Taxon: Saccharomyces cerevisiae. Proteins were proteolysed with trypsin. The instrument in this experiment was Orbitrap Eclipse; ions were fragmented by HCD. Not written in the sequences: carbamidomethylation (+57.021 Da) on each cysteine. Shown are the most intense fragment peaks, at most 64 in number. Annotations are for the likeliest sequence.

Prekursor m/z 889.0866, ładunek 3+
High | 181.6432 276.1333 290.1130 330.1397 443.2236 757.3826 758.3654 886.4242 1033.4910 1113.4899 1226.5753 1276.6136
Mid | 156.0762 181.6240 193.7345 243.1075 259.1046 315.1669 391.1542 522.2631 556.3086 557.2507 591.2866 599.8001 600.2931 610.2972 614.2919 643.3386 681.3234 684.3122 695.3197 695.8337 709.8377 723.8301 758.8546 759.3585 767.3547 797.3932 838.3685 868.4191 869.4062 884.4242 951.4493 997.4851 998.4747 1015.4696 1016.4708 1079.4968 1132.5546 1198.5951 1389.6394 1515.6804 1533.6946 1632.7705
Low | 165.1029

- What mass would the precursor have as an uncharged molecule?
  2664.238 Da, which is the difference m/z − 1.00728 multiplied by 3.

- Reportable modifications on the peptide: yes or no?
  No, none to report.

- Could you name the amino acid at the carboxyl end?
  Histidine, written H.

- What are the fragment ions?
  [(156.0762, "y1 +H"), (243.1075, "y2 +S"), (330.1397, "y3 +S"), (443.2236, "y4 +I"), (556.3086, "y5 +L"), (643.3386, "y6 +S"), (757.3826, "y7 +N"), (886.4242, "y8 +E"), (1033.4910, "y9 +F"), (1132.5546, "y10 +V"), (610.2972, "y11^2 +S"), (1276.6136, "y12 +G"), (276.1333, "b2 +FQ"), (684.3122, "b6"), (797.3932, "b7 +I"), (884.4242, "b8 +S"), (998.4747, "b10 +GG"), (1113.4899, "b11 +D"), (557.2507, "b11^2"), (1226.5753, "b12 +I"), (1389.6394, "b13 +Y"), (695.3197, "b13^2"), (723.8301, "b14^2 +G"), (1533.6946, "b15 +S"), (767.3547, "b15^2"), (1632.7705, "b16 +V"), (868.4191, "y8-18"), (1016.4708, "y9-17"), (259.1046, "b2-17"), (1515.6804, "b15-18"), (315.1669, "int. NSL")]

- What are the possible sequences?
  FQVGDHISGGDIYGSVFENSLISSH [very high, 99%]

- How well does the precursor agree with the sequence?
  The calculated m/z is 889.0891, so the error is -2.9 ppm.

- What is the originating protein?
  V-type proton ATPase catalytic subunit A (VMA1, P17255), residues 147 to 171.

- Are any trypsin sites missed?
  No.

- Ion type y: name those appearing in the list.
  y1, y2, y3, y4, y5, y6, y7, y8, y9, y10, y11 and y12.